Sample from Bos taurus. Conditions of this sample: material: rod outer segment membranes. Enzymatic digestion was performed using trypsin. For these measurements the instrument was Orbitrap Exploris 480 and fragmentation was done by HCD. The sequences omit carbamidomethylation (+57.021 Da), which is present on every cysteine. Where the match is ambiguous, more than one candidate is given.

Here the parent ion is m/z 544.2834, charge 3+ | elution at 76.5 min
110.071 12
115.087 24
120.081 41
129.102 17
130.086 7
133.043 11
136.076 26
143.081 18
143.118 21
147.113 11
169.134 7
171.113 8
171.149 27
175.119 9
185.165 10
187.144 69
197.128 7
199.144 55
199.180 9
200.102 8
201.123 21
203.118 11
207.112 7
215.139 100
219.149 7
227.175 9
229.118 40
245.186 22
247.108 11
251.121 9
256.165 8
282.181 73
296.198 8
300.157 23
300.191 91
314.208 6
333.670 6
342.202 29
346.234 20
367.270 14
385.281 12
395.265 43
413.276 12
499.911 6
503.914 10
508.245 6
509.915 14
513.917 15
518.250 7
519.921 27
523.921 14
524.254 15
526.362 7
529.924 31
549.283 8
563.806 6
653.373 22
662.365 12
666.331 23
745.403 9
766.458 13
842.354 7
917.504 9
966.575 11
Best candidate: AAQYACSLLGHALQK
Certainty: good, 90%
Organism: Bos taurus | Neutral mass: 1629.828 Da
Ion assignments:
mz,ion
110.071,imm. H
115.087,a2
129.102,y1-H2O
130.086,y1-NH3
133.043,imm. C(cam)
136.076,imm. Y
143.081,b2
147.113,y1
563.806,y10++
653.373,y6
766.458,y7
966.575,y9